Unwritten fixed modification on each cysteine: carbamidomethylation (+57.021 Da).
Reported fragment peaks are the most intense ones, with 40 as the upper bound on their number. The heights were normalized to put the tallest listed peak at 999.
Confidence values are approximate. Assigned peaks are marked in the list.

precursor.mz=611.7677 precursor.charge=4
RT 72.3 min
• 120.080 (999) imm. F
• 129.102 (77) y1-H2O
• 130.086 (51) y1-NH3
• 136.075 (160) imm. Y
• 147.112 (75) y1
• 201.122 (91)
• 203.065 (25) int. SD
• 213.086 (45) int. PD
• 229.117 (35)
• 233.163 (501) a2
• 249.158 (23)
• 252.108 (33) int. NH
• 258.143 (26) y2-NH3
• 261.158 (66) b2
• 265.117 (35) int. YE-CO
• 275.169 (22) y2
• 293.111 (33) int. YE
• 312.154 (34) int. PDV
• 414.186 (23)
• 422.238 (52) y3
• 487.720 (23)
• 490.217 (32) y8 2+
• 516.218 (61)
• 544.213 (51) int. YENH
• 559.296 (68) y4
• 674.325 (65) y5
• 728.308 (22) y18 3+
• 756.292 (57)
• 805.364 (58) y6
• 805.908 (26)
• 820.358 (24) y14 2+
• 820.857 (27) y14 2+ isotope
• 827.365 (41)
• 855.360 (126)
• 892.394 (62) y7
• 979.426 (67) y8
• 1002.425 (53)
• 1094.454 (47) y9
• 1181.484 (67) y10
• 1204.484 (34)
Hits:
* FIYENHPDVFSDSSMDHFQK as its M+1 isotope (0.55)
* FIYEN(+0.98)HPDVFSDSSMDHFQK (0.30)
The 1 Da shift has two readings: isotope or deamidation.
Protein match: Myozenin-1 (Myoz1, Q9JK37); Position in protein: 70-89; Protein's organism: Mus musculus; Neutral mass: 2443.042 Da (M+1 peak)

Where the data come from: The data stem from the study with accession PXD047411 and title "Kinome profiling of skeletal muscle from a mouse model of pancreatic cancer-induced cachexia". organism=Mus musculus. The sample: strain: C57BL/6J; material: quadriceps muscle; extract: multiplexed kinase inhibitor bead enrichment. Protein cleavage by trypsin. The fragmentation method was HCD, and the measurements were made on Q Exactive HF.